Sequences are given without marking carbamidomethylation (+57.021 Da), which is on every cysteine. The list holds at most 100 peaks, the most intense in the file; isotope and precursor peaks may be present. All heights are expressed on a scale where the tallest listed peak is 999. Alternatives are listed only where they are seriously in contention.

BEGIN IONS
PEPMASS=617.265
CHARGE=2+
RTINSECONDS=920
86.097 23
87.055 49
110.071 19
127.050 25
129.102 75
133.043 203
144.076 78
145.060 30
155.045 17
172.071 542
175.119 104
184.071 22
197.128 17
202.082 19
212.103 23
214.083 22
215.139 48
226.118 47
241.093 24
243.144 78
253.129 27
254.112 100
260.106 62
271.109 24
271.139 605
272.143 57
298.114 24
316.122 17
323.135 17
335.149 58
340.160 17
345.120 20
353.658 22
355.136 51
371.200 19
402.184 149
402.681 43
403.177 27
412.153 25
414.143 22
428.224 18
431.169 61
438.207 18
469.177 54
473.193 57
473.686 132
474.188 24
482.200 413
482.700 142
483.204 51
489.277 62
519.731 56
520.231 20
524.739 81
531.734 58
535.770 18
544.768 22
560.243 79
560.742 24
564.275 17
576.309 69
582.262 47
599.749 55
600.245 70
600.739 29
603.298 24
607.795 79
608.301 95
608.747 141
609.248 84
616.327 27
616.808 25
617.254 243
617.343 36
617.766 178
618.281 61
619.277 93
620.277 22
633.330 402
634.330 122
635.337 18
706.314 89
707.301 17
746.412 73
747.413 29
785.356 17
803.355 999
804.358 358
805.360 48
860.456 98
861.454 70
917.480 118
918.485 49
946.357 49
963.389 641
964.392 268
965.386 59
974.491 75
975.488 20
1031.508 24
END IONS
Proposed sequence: NGVCPSHFCR, probability 99%
Calculated monoisotopic mass: 1232.5179 Da
Explained intensity: 66%
Measured neutral mass: 1232.515 Da
Fragment matches: 803.355: y(6); 963.389: y(7); 271.139: b(3); 172.071: b(2); 482.200: y(7)^2; 804.358: y(6)+i; 964.392: y(7)+i; 133.043: C(cam) immonium; 402.184: y(6)^2; 482.700: y(7)^2+i; 608.747: parent-NH3^2; 473.686: y(7)-NH3^2; 175.119: y(1); 254.112: b(3)-NH3; 619.277: y(4); 706.314: y(5); 609.248: parent-NH3^2+i; 560.243: y(9)^2; 144.076: a(2); 243.144: a(3); 260.106: int. VC; 431.169: b(4); 531.734: y(8)^2; 335.149: y(2); 272.143: b(3)+i; 473.193: y(7)-H2O^2; 483.204: y(7)^2+2i; 946.357: y(7)-NH3; 87.055: a(1); 805.360: y(6)+2i; 402.681: y(6)^2+i; 253.129: b(3)-H2O; 403.177: a(4); 560.742: y(9)^2+i; 474.188: y(7)-NH3^2+i; 620.277: y(4)+i; 414.143: b(4)-NH3; 353.658: y(5)^2; 345.120: int. CPS; 110.071: H immonium; 155.045: b(2)-NH3; 785.356: y(6)-H2O

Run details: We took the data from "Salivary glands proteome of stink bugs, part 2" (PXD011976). Sampled organism(s): Nezara viridula. The sample: material: salivary glands; sex and stage: mature female; extract: soluble protein extract, trypsin digest. The proteins had been digested by trypsin. What were the spectra measured on? Q Exactive Plus.